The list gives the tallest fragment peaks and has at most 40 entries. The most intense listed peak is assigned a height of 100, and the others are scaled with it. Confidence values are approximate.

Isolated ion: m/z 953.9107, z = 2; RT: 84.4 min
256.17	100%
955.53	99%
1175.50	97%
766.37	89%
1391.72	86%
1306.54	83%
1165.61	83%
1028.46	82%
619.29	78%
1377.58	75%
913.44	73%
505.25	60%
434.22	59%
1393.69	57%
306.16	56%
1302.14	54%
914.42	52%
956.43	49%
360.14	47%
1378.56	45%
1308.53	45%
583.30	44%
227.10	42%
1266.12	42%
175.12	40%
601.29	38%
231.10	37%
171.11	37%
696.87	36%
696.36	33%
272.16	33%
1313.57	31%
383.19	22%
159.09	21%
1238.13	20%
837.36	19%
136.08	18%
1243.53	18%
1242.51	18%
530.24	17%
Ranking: {"GITEEAMM[+15.9949]DFFNAQMR": "99%"}
Modifications: oxidation on M8 | Molecular formula: C80H123N21O27S3 | Calculated monoisotopic mass: 1905.8059 Da | Precursor error: +0.5 ppm | Share of listed intensity explained: 52% | Source protein: Splicing factor U2AF subunit (U2af2, F2Z3T9) | Position in protein: 159-174 | Neutral mass: 1905.807 Da | Specificity: one end was not made by the enzyme | Stretches of unproven order: G1-I2
Peak identities:
171.11	b2
175.12	y1
231.10	TE internal
272.16	b3
306.16	y2
360.14	TEE internal
383.19	b4-H2O
434.22	y3
505.25	y4
530.24	b5
601.29	b6
619.29	y5
766.37	y6
913.44	y7
1028.46	y8
1175.50	y9
1306.54	y10
1313.57	y11-CH4SO
1377.58	y11

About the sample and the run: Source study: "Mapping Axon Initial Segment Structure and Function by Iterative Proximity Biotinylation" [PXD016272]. Sample from Rattus norvegicus. The digest was prepared with trypsin. Fragmentation was carried out by HCD.